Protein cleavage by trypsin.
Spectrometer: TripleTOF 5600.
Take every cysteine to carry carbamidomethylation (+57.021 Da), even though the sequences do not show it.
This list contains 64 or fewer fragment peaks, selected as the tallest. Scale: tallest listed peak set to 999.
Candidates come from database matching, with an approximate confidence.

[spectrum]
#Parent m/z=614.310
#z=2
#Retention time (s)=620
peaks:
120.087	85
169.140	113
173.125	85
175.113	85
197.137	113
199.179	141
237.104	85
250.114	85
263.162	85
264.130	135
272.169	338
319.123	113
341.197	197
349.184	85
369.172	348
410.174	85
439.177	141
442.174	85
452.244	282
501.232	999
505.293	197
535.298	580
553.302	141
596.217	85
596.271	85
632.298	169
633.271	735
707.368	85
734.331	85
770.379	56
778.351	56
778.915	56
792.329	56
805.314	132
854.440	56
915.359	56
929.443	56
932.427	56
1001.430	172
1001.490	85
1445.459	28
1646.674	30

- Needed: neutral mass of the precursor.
  1226.605 Da [(m/z − 1.00728) × 2].

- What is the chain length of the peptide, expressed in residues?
  11 amino acid residues.

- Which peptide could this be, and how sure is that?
  LIPVGDPPS(ph)PR
Estimated probability: 99%

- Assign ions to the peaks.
  a2 199.18 | y2 272.17 | y3-98 341.20 | PVGD internal 369.17 | y3 439.18 | y9-98^2+ 452.24 | y9^2+ 501.23 | y5-98 535.30 | y5 633.27 | y7 805.31 | y9 1001.43

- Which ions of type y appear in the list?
  y2, y3, y5, y7 and y9.

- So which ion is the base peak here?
  The signal at m/z 501.232 is annotated y9^2+: the last 9 residues (PVGDPPSPR), charge 2+.

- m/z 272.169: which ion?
  The annotation at m/z 272.169 is y2, which stands for the last 2 residues (PR), charge 1+.

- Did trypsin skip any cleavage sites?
  None present.